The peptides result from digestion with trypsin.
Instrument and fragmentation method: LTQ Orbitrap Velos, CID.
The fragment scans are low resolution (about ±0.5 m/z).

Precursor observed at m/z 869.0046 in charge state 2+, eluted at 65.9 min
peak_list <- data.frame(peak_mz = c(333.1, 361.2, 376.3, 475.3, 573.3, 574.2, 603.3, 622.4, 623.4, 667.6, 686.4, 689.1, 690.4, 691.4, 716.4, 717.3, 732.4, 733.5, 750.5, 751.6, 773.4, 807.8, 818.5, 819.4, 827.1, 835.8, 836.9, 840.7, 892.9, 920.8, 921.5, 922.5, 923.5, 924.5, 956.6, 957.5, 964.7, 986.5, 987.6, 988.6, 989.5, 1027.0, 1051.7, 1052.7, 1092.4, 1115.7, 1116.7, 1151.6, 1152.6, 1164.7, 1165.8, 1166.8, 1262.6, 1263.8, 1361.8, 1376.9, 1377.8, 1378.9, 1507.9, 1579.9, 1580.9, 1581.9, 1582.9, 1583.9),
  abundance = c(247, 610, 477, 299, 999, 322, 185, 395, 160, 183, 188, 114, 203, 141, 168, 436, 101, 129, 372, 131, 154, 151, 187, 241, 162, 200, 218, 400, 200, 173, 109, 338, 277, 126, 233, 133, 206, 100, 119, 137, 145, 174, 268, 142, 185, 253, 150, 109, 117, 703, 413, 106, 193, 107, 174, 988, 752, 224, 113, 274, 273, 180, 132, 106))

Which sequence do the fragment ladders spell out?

The neutral mass of the precursor (m/z 869.0046, 2+) is 1735.995 Da.

y series read C-terminus first; origin at water plus a proton (19.018):
y1 376.3: +357.3 = K(+229.16)
y2 475.3: +99.0 = V
y3 622.4: +147.1 = F
y4 750.5: +128.1 = Q
y6 964.7: +214.2 = possibly D + V, or L/I + T (order not shown)
y7 1051.7: +87.0 = S
y8 1164.7: +113.0 = L/I
y10 1376.9: +212.2 = possibly D + P, or L/I + V (order not shown)
From the last y ion to the whole peptide (MH+): 360.1 = M with the terminal +229.16

The b-ion series, read from the N-terminus, with a start of 1.007 (one proton):
b1 361.2: +360.2 = M with the terminal +229.16
b3 573.3: +212.1 = possibly D + P, or L/I + V (order not shown)
b4 686.4: +113.1 = L/I
b5 773.4: +87.0 = S
b7 987.6: +214.2 = possibly D + V, or L/I + T (order not shown)
b8 1115.7: +128.1 = Q
b9 1262.6: +146.9 = F
b10 1361.8: +99.2 = V
Difference between MH+ less water and the last b ion: 357.2 = K(+229.16)

Putting the steps together: (tmt)-M(212.1 Da)LS(214.2 Da)QFVK(tmt). This is not a full sequence. L stands for leucine or isoleucine, which have the same mass.

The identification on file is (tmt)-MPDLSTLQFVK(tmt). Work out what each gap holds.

212.1: PD, 212.080 by calculation
214.2: TL, 214.132 by calculation
The peptide's calculated mass is 1735.995 Da.

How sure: 0.99
Interpreted peaks: b1 361.2, y1 376.3, y2 475.3, b3 573.3, b3+i 574.2, y3 622.4, y3+i 623.4, b4 686.4, y10^2 689.1, y4-17 733.5, y4 750.5, y4+i 751.6, b5 773.4, y6 964.7, b7 987.6, y7 1051.7, y7+i 1052.7, b8 1115.7, b8+i 1116.7, y8 1164.7, y8+i 1165.8, b9 1262.6, b9+i 1263.8, b10 1361.8, y10 1376.9, y10+i 1377.8